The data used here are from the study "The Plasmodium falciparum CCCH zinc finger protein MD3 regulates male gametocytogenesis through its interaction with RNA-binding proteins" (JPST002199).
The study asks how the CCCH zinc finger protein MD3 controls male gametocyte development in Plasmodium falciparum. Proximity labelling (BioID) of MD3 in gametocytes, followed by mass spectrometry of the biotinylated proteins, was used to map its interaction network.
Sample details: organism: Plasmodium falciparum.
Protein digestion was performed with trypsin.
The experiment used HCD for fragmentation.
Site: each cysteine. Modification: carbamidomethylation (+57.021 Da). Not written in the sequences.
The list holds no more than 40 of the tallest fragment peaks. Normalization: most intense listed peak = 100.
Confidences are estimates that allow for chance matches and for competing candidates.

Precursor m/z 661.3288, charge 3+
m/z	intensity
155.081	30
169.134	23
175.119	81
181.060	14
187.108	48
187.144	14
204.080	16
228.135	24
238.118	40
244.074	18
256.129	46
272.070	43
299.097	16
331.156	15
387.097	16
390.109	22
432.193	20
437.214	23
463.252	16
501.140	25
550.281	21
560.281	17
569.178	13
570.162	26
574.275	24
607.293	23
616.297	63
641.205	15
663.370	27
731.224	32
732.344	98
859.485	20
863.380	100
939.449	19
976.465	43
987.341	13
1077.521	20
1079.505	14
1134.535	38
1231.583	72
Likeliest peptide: DVEPSHEISEPVLSGTTGK, probability 60%
Neutral mass: 1980.965 Da
Labelled peaks:
463.252,y5
550.281,y6
663.370,y7
859.485,y9
187.108,a2
Looks chimeric with: QCDNCAPGTLMASHFDR (3+), giving y1 175.119, y3 437.214, y4 574.275, y6 732.344, y7 863.380, y8 976.465, y9 1077.521, y10 1134.535, y11 1231.583